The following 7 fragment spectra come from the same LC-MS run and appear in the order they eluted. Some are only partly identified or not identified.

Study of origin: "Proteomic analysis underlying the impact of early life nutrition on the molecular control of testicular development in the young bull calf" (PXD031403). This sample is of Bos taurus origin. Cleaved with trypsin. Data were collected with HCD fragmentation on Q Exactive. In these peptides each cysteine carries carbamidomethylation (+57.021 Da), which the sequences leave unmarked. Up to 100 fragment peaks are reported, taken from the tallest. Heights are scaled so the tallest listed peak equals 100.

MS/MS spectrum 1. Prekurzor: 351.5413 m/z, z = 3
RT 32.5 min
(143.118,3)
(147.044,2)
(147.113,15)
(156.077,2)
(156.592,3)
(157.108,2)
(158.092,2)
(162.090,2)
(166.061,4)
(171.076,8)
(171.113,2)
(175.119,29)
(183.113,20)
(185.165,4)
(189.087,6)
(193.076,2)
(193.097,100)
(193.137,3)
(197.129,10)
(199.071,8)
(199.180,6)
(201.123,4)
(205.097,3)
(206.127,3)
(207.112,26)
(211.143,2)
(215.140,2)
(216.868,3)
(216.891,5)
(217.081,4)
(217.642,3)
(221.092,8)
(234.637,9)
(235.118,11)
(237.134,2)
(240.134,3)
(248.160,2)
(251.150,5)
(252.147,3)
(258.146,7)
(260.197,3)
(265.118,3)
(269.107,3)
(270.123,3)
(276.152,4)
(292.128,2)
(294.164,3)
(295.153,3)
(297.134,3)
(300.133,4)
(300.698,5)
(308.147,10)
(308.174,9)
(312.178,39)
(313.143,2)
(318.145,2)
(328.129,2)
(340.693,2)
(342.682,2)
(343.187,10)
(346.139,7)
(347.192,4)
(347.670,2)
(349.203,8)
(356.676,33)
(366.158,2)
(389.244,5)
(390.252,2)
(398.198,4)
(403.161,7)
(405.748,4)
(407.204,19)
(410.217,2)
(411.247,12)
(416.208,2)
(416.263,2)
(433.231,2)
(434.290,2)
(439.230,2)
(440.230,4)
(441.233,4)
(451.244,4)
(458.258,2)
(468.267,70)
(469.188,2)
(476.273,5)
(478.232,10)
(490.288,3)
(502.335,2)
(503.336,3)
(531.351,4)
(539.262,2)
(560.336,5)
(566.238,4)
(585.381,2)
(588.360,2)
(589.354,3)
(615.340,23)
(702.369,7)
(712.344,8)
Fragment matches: y1 +K = 147.11, y2 +E = 276.15, y3 +I = 389.24, b2 +TL = 215.14, y2-H2O = 258.15, b2-H2O = 197.13
Candidate peptides:
1) TLHAQIIEK [0.35]
2) EILHAQTLK [0.25]
More than one peptide fits the precursor and some of the fragments.
Observed mass: 1051.602 Da

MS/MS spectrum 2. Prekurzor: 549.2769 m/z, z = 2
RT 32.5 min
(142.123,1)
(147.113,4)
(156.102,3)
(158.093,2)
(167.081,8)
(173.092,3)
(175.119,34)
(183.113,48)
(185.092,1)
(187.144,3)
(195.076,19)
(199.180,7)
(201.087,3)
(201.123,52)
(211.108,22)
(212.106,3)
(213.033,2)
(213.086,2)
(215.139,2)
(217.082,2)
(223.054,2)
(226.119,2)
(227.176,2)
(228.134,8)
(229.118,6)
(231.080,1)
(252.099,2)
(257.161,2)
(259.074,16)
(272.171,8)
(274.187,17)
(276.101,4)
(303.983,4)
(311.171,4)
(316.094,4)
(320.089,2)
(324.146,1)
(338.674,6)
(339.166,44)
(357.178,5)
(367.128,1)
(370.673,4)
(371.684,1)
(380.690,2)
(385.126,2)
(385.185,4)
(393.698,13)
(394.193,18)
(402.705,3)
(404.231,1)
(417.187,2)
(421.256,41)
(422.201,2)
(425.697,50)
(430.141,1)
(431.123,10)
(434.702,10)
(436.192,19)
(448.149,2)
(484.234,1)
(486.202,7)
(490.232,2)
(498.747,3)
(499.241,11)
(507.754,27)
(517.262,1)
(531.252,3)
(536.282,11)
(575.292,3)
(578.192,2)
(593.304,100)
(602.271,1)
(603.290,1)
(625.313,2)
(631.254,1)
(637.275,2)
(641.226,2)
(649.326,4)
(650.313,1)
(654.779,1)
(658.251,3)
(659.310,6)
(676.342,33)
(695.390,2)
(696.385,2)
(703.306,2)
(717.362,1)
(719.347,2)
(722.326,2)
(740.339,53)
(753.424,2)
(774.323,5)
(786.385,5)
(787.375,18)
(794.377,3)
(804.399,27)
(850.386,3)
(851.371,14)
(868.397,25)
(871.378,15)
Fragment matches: y1 +R = 175.12, y2 +P = 272.17, y6 = 774.32, y7 +P = 871.38, y7++ = 436.19, b2 +IL = 227.18, y1-NH3 = 158.09, a2 = 199.18
Candidate peptides:
1) ILPDEEEPR [0.90]
Calculated monoisotopic mass: 1096.5401 Da
Precursor mass error: -0.7 ppm
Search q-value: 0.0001
Observed mass: 1096.539 Da
Stretches of unproven order: D4-E7

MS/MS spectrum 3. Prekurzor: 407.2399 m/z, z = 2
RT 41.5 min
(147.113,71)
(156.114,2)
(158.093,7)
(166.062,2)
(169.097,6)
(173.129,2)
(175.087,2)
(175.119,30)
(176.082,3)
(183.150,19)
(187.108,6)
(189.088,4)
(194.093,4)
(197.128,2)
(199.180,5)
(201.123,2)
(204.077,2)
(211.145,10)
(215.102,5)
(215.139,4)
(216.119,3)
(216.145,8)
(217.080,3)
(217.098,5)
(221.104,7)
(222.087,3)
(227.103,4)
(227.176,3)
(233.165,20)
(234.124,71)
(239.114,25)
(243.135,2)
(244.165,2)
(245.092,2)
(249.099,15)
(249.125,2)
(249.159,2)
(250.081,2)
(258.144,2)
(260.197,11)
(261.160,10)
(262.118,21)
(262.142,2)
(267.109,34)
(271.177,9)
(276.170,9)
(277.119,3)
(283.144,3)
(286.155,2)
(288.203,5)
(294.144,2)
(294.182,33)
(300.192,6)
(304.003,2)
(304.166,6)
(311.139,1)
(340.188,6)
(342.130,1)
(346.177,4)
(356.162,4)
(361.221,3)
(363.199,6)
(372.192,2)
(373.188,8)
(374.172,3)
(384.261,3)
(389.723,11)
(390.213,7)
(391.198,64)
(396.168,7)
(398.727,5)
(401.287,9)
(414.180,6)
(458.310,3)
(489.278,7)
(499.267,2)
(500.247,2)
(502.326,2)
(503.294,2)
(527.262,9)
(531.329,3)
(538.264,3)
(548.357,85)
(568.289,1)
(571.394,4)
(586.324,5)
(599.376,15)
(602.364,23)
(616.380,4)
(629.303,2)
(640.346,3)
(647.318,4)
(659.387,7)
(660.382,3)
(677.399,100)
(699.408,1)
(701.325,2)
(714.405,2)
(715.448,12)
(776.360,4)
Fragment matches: y1 +K = 147.11, y2 +L = 260.20, y4 +EI = 502.33, y5 +P = 599.38, y5++ = 300.19, y6 +D = 714.41, b2 +VD = 215.10, b3-H2O = 294.14, a2 = 187.11, parent-NH3++ = 398.73
Candidate peptides:
1) VDPEILK [0.90]
Calculated monoisotopic mass: 812.4644 Da
Precursor mass error: +1.1 ppm
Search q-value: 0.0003
Observed mass: 812.465 Da
Stretches of unproven order: E4-I5

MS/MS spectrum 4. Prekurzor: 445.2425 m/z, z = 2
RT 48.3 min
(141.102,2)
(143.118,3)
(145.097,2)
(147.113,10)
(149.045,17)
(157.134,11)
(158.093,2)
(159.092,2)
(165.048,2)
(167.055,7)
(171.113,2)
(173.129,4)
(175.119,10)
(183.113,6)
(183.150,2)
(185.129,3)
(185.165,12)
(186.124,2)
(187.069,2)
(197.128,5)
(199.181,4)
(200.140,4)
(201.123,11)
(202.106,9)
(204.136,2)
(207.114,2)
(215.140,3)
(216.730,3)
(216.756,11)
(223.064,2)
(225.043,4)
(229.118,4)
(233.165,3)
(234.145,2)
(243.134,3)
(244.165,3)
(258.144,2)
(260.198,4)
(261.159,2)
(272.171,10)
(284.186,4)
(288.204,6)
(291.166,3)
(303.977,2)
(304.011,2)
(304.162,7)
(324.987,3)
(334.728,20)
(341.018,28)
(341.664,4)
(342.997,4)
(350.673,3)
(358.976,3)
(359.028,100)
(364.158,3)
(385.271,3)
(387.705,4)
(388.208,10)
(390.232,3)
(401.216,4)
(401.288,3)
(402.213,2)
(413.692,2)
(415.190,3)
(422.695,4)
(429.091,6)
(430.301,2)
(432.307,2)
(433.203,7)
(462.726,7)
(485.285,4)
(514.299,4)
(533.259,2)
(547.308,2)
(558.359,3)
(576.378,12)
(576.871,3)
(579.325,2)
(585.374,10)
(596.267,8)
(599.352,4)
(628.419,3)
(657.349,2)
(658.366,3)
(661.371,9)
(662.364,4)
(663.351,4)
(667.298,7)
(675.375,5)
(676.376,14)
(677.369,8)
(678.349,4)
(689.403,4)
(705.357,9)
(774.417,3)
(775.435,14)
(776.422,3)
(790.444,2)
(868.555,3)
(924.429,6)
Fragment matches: y1 +R = 175.12, y2 +P = 272.17, y3 +E = 401.22, y4 +L = 514.30, y5 +F = 661.37, b2 +EV = 229.12, y1-NH3 = 158.09, a2 = 201.12
Candidate peptides:
1) EVFLEPR [0.90]
Calculated monoisotopic mass: 888.4705 Da
Precursor mass error: -0.1 ppm
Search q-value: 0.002
Observed mass: 888.470 Da
Stretches of unproven order: E1-V2

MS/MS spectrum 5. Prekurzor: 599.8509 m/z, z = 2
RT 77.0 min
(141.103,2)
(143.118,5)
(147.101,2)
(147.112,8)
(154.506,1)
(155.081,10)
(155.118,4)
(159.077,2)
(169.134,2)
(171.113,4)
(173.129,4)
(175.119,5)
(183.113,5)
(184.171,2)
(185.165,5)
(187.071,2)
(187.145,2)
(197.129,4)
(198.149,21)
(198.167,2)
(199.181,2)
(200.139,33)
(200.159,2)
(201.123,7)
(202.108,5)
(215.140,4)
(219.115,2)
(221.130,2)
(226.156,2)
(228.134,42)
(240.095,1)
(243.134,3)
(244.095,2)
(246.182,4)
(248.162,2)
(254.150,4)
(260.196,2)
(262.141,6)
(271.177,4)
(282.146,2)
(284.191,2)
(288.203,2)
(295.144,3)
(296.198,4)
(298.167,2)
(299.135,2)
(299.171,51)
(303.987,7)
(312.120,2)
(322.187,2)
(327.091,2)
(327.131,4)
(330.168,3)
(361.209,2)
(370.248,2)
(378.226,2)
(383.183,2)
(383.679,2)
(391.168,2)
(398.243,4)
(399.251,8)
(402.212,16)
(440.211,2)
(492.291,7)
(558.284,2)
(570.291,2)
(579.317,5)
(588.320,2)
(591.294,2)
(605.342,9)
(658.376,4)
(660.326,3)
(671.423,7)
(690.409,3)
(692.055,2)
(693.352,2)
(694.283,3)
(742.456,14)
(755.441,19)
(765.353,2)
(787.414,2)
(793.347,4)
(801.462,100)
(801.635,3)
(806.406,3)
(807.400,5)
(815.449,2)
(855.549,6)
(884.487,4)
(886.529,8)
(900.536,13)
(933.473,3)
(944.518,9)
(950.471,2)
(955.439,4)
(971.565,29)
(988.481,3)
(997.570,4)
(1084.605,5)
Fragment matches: y1 +R = 175.12, y5 = 605.34, y7 +PV = 801.46, y8 +V = 900.54, y9 +A = 971.57, b2 +NI = 228.13, b3 +A = 299.17, b4 +V = 398.24, y5-NH3 = 588.32, b3-NH3 = 282.15, a2 = 200.14, a3 = 271.18, a4 = 370.25, internal-AV-CO = 143.12, internal-VP-CO = 169.13, internal-AV = 171.11, internal-VP = 197.13, internal-VPV = 296.20
Candidate peptides:
1) NIAVPVPIYGR [0.95]
Calculated monoisotopic mass: 1197.6870 Da
Precursor mass error: +0.2 ppm
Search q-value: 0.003
Observed mass: 1197.687 Da
Stretches of unproven order: N1-I2, P5-V6, P7-G10

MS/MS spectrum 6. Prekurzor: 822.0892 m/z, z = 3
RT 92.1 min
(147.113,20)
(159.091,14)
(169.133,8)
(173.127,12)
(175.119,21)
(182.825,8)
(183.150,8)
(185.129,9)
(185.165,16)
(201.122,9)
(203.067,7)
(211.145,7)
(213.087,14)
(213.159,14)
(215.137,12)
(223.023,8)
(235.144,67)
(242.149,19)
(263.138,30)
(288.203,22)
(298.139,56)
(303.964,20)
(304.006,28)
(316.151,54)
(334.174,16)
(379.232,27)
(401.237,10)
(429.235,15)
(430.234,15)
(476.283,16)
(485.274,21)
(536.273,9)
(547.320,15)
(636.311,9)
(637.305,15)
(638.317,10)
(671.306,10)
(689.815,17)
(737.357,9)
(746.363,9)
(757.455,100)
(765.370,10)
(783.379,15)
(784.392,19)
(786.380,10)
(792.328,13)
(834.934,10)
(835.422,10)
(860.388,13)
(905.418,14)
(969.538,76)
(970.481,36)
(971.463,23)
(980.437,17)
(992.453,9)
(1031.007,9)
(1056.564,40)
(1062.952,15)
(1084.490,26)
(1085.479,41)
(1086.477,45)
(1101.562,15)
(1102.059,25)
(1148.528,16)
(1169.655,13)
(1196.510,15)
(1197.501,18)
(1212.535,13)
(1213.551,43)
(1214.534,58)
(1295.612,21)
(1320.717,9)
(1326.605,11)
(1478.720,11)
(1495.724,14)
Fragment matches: y1 +R = 175.12, y4 +LTS = 476.28, y5 +A = 547.32, y7 +PL = 757.46, y7++ = 379.23, y9 +PD = 969.54, y9++ = 485.27, y10 +S = 1056.56, y11 +L = 1169.66, y15++ = 834.93, y20++ = 1101.56, b2 +YV = 263.14, b3 +A = 334.17, b10 = 1148.53, b11 +F = 1295.61, b13 +LS = 1495.72, b20++ = 1102.06, a2 = 235.14, internal-VAA = 242.15
Candidate peptides:
1) YVAAVYEHQSFLSPDPLALTSR [0.99]
Calculated monoisotopic mass: 2463.2434 Da
Precursor mass error: +1.0 ppm
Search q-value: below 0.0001
Observed mass: 2463.246 Da
Stretches of unproven order: Y1-V2, A4-E7, H8-S10, P14-D15, P16-L17, L19-T20

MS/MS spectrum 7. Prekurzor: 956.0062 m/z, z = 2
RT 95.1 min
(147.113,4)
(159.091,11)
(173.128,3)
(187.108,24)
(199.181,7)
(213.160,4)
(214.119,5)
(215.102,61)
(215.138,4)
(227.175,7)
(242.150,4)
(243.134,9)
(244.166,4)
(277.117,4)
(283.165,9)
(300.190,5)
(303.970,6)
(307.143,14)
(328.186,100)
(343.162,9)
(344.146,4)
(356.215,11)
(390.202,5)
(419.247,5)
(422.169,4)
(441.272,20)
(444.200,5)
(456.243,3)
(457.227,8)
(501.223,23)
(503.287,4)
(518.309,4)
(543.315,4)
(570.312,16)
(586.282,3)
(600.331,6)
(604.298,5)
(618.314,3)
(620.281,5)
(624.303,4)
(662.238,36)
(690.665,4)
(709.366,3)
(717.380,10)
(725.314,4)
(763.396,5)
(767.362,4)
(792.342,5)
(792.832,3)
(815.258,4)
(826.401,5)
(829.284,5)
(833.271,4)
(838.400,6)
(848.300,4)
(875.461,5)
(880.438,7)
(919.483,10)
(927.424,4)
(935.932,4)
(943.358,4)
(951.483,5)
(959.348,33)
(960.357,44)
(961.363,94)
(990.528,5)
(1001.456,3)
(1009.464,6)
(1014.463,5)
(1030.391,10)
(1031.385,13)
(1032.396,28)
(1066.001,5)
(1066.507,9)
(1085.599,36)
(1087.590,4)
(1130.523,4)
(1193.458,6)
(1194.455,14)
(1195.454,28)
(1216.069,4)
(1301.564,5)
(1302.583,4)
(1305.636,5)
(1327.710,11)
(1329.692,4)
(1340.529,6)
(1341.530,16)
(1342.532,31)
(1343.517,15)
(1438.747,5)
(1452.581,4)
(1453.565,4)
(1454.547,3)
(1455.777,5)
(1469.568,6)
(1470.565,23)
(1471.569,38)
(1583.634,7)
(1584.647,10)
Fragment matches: y3 +MLR = 419.25, y4 +V = 518.31, y7 +ELD = 875.46, y9 +PL = 1085.60, y9++ = 543.32, y11 +NQ = 1327.71, y12 +Q = 1455.78, b2 +VN = 214.12, b3 +E = 343.16, b4 +L = 456.24, b7 +QNQ = 826.40, y12-NH3 = 1438.75
Candidate peptides:
1) VNELQNQPLELDVMLR [0.90]
Calculated monoisotopic mass: 1909.9931 Da
Precursor mass error: +2.5 ppm
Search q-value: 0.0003
Observed mass: 1909.998 Da
Stretches of unproven order: V1-N2, N6-Q7, P8-L9, E10-D12, M14-R16